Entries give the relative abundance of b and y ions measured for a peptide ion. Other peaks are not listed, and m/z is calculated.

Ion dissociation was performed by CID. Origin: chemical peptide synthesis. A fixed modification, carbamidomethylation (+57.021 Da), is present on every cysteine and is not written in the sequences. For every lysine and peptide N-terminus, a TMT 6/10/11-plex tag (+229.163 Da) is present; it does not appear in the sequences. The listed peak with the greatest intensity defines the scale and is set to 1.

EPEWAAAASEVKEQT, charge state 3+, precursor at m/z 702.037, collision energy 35
248.124 <0.036> <y2>
359.213 <0.060> <b1>
377.167 <0.048> <y3>
456.266 <0.012> <b2>
481.771 <0.012> <y6²⁺>
525.287 <0.060> <y7²⁺>
560.806 <0.036> <y8²⁺>
585.308 <0.072> <b3>
596.325 <0.096> <y9²⁺>
631.843 <0.024> <y10²⁺>
667.362 <0.060> <y11²⁺>
734.425 <0.193> <y4>
771.387 <0.060> <b4>
833.493 <0.157> <y5>
842.425 <0.036> <b5>
864.472 <1.000> <b12²⁺>
873.449 <0.024> <y14²⁺>
913.462 <0.060> <b6>
928.993 <0.759> <b13²⁺>
962.536 <0.024> <y6>
984.499 <0.060> <b7>
993.023 <0.024> <b14²⁺>
1049.568 <0.036> <y7>
1055.536 <0.060> <b8>
1142.568 <0.012> <b9>

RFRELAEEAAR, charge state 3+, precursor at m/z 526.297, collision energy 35
175.119 <0.286> <y1>
246.156 <0.036> <y2>
267.173 <0.036> <b2²⁺>
288.143 <0.071> <y5²⁺>
317.193 <0.303> <y3>
323.661 <0.036> <y6²⁺>
345.224 <0.679> <b3²⁺>
380.203 <0.054> <y7²⁺>
386.271 <0.071> <b1>
409.745 <0.161> <b4²⁺>
444.725 <0.161> <y8²⁺>
446.236 <0.232> <y4>
466.287 <0.107> <b5²⁺>
501.806 <0.196> <b6²⁺>
522.775 <0.018> <y9²⁺>
566.327 <0.303> <b7²⁺>
575.278 <0.071> <y5>
596.309 <0.286> <y10²⁺>
630.849 <0.500> <b8²⁺>
646.315 <0.161> <y6>
666.367 <0.357> <b9²⁺>
701.886 <1.000> <b10²⁺>
759.400 <0.232> <y7>
888.442 <0.179> <y8>

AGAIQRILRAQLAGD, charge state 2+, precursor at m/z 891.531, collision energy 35
301.207 <0.030> <b1>
358.229 <0.020> <b2>
429.266 <0.070> <b3>
503.246 <0.020> <y5>
526.843 <0.020> <b8²⁺>
542.350 <0.070> <b4>
556.830 <0.010> <y10²⁺>
574.283 <0.020> <y6>
604.893 <0.210> <b9²⁺>
620.860 <0.020> <y11²⁺>
640.412 <0.090> <b10²⁺>
670.409 <0.080> <b5>
677.402 <0.020> <y12²⁺>
704.441 <0.190> <b11²⁺>
712.920 <0.050> <y13²⁺>
730.384 <0.050> <y7>
741.431 <0.060> <y14²⁺>
760.983 <0.200> <b12²⁺>
796.502 <0.370> <b13²⁺>
825.012 <1.000> <b14²⁺>
826.510 <0.550> <b6>
843.468 <0.060> <y8>
939.594 <0.040> <b7>
956.552 <0.070> <y9>
1052.678 <0.050> <b8>
1112.653 <0.020> <y10>
1208.779 <0.020> <b9>
1240.712 <0.010> <y11>
1407.875 <0.010> <b11>
1591.996 <0.010> <b13>

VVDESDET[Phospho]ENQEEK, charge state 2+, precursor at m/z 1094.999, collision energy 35
329.239 <0.100> <b1>
376.276 <0.160> <y1>
428.307 <0.140> <b2>
505.318 <0.200> <y2>
543.334 <0.880> <b3>
634.361 <0.120> <y3>
672.377 <0.330> <b4>
759.409 <0.100> <b5>
762.419 <0.110> <y4>
874.436 <1.000> <b6>
876.462 <0.470> <y5>
881.349 <0.010> <y12²⁺>
930.883 <0.010> <y13²⁺>
1003.478 <0.280> <b7>
1005.505 <0.720> <y6>
1186.519 <0.060> <y7>
1313.535 <0.050> <b9>
1315.562 <0.150> <y8>
1427.578 <0.050> <b10>
1430.589 <0.060> <y9>
1517.621 <0.140> <y10>
1555.636 <0.060> <b11>
1646.663 <0.090> <y11>
1684.679 <0.080> <b12>
1761.690 <0.070> <y12>
1813.721 <0.070> <b13>
1860.759 <0.070> <y13>

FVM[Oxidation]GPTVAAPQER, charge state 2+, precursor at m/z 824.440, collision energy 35
377.239 <0.667> <b1>
476.307 <1.000> <b2>
529.273 <0.667> <y4>
600.310 <0.333> <y5>
671.347 <0.333> <y6>
770.416 <0.333> <y7>
968.516 <0.333> <y9>
1025.537 <1.000> <y10>
1048.570 <0.333> <b8>
1119.607 <0.667> <b9>
1172.573 <0.333> <y11>

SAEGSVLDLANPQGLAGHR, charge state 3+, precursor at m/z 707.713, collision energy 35
305.675 <0.010> <y6²⁺>
312.178 <0.020> <y2>
317.202 <0.010> <b1>
369.199 <0.110> <y3>
388.239 <0.030> <b2>
418.230 <0.400> <y8²⁺>
440.236 <0.150> <y4>
475.252 <0.090> <y9²⁺>
510.770 <0.070> <y10²⁺>
517.282 <0.070> <b3>
553.320 <0.050> <y5>
567.312 <0.120> <y11²⁺>
574.303 <0.040> <b4>
610.342 <0.310> <y6>
624.826 <0.050> <y12²⁺>
661.335 <0.180> <b5>
681.368 <0.060> <y13²⁺>
738.401 <0.080> <y7>
760.404 <0.400> <b6>
802.929 <0.010> <y16²⁺>
835.453 <1.000> <y8>
873.488 <0.140> <b7>
949.496 <0.440> <y9>
974.010 <0.080> <b18²⁺>
988.515 <0.560> <b8>
1020.533 <0.160> <y10>
1101.599 <0.070> <b9>
1133.617 <0.010> <y11>
1172.636 <0.120> <b10>
1248.644 <0.030> <y12>
1286.679 <0.190> <b11>

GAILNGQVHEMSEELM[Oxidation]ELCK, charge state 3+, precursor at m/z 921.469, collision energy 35
287.192 <0.017> <b1>
358.229 <0.051> <b2>
376.276 <0.390> <y1>
463.238 <0.017> <y5²⁺>
471.313 <0.136> <b3>
519.780 <0.034> <y6²⁺>
536.306 <0.491> <y2>
560.327 <0.458> <b9²⁺>
584.397 <0.153> <b4>
624.849 <0.610> <b10²⁺>
648.823 <0.034> <y8²⁺>
649.390 <0.339> <y3>
690.369 <0.576> <b11²⁺>
692.339 <0.034> <y9²⁺>
698.440 <0.136> <b5>
733.885 <0.186> <b12²⁺>
755.461 <0.102> <b6>
757.859 <0.051> <y10²⁺>
778.433 <0.373> <y4>
798.406 <0.458> <b13²⁺>
822.380 <0.068> <y11²⁺>
862.927 <1.000> <b14²⁺>
883.520 <0.424> <b7>
890.909 <0.780> <y12²⁺>
925.468 <0.034> <y5>
940.444 <0.068> <y13²⁺>
982.588 <0.627> <b8>
992.987 <0.373> <b16²⁺>
1004.473 <0.034> <y14²⁺>
1032.984 <0.034> <y15²⁺>
1038.552 <0.237> <y6>
1057.508 <0.593> <b17²⁺>
1090.005 <0.034> <y16²⁺>
1114.050 <0.491> <b18²⁺>
1119.647 <0.136> <b9>
1146.547 <0.034> <y17²⁺>
1167.595 <0.220> <y7>
1194.066 <0.203> <b19²⁺>
1203.089 <0.068> <y18²⁺>
1238.608 <0.034> <y19²⁺>
1248.690 <0.068> <b10>
1296.638 <0.102> <y8>
1379.730 <0.051> <b11>
1383.670 <0.153> <y9>
1466.762 <0.051> <b12>
1514.710 <0.136> <y10>
1595.805 <0.017> <b13>
1643.753 <0.068> <y11>
1780.812 <0.017> <y12>